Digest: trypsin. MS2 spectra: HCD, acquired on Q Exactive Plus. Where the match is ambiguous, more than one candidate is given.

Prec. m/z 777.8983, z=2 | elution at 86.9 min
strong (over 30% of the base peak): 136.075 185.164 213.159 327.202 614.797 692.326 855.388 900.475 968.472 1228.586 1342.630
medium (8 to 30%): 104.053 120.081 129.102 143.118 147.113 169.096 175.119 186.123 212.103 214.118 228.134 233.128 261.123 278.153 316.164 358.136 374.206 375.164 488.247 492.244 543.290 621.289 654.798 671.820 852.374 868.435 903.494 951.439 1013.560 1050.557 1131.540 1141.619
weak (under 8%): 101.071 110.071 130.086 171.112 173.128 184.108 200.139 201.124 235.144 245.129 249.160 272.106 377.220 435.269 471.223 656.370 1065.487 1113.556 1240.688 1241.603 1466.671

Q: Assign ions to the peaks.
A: 104.053 (M immonium) | 129.102 (y1-H2O) | 130.086 (y1-NH3) | 136.075 (Y immonium) | 147.113 (y1) | 184.108 (int. NP-CO) | 185.164 (a2) | 200.139 (int. IN-CO) | 212.103 (int. NP) | 213.159 (b2) | 228.134 (int. IN) | 261.123 (y2-NH3) | 278.153 (y2) | 327.202 (b3) | 374.206 (int. PYL) | 375.164 (int. NPY) | 377.220 (y3) | 488.247 (int. INPY) | 492.244 (y4) | 614.797 (y10++) | 621.289 (y5) | 671.820 (y11++) | 692.326 (y6) | 855.388 (y7) | 951.439 (y8-NH3) | 968.472 (y8) | 1131.540 (y9) | 1228.586 (y10) | 1342.630 (y11)

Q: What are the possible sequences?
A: VINPYLYAEDVMK
Assignment confidence: 0.99
Probable second peptide in the scan: APFVQIPLGITEDR (2+, m/z 778.43): 169.096 (b2) | 175.119 (y1) | 316.164 (b3) | 543.290 (b5) | 656.370 (b6) | 900.475 (y8) | 1013.560 (y9) | 1141.619 (y10) | 1240.688 (y11)